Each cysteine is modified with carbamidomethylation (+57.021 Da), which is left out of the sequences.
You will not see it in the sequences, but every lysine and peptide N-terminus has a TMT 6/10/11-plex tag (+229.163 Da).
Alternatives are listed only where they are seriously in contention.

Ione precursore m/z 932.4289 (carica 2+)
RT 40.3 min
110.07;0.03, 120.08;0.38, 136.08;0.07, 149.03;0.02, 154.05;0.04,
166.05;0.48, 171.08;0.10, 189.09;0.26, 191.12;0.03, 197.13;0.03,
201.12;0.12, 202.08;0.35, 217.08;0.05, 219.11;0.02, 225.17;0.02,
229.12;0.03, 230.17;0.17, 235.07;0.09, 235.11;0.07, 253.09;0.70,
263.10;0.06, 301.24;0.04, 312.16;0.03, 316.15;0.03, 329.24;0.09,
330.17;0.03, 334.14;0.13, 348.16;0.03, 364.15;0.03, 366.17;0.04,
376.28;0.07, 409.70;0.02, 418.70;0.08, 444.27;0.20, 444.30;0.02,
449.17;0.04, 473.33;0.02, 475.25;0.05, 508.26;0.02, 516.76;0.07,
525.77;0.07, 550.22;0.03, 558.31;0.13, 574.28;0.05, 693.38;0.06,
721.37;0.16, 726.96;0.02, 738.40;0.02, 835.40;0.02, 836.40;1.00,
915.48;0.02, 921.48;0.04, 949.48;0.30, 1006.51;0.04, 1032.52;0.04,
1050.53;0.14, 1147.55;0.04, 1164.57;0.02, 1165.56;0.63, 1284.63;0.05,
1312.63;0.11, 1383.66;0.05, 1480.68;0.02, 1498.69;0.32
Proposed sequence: VDNYDITDFADLSM[Oxidation]
Probability correct: 99%
Alternative assignments: -
Chemical formula: C78[13C]4H123N16[15N]O30S
Calculated mass: 1862.8447 Da
Error: -0.8 ppm
Backbone bonds with an ion: 13 of 13
Termini: one end was not made by the enzyme
Stretches of unproven order: none
Annotated peaks: y1 (166.05) | y2 (253.09) | y3 (366.17) | b1 (329.24) | b2 (444.27) | b3 (558.31) | b4 (721.37) | b5 (836.40) | b6 (949.48) | b7 (1050.53) | b8 (1165.56) | b9 (1312.63) | b10 (1383.66) | b11 (1498.69) | y2-CH4SO (189.09) | y2-H2O (235.07) | y3-H2O (348.16) | b7-H2O (1032.52) | b8-H2O (1147.55) | b11-H2O (1480.68) | a1 (301.24) | a4 (693.38) | a6 (921.48) | a9 (1284.63) | internal-FA-CO (191.12) | internal-LS (201.12) | internal-TD (217.08) | internal-FA (219.11) | internal-DI (229.12) | internal-DF-CO (235.11) | internal-DF (263.10) | internal-DIT-H2O (312.16) | internal-DLS (316.15) | internal-DIT (330.17) | internal-DFA (334.14) | internal-TDF (364.15) | internal-DFAD (449.17) | imm F (120.08) | imm Y (136.08) | tag ion (230.17)

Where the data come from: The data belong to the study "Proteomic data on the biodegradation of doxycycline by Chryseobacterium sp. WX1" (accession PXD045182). The specimen is from Chryseobacterium sp. P567. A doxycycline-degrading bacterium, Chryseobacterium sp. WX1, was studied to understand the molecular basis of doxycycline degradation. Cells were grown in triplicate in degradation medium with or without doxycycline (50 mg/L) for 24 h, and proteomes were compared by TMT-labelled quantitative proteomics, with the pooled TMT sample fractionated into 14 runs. Sample details: strain: WX1; material: cells; time: 24 h; medium: doxycycline degradation medium. Enzyme used for proteolysis: trypsin. Instrument: Orbitrap Exploris 480, HCD.